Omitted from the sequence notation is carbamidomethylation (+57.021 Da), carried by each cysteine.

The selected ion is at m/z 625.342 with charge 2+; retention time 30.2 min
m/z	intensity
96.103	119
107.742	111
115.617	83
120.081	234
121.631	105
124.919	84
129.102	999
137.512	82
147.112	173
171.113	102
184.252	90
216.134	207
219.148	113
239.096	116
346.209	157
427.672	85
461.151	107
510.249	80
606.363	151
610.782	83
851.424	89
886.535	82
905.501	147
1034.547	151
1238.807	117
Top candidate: SKEDAILFAQK [confident]
Intensity explained: 57%
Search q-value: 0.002
Source protein: NADH dehydrogenase [ubiquinone] iron-sulfur protein 4, mitochondrial (ASPBRDRAFT_142703, A0A1L9V2U0)
Position in protein: 172-182
Residues whose order the peaks leave open: S1-K2, D4-I6, L7-F8, A9-Q10
Annotated peaks: 129.102 y(1)-H2O; 120.081 immonium F; 216.134 b(2); 147.112 y(1); 346.209 y(3); 606.363 y(5); 1034.547 y(9); 905.501 y(8)

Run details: This one is from Aspergillus brasiliensis CBS 101740. The sample: strain: CBS 101740; material: conidia; treatment: pulsed light; dose: 1.24 J/cm2. The proteins were cleaved with trypsin. The mass spectrometer was Q Exactive HF.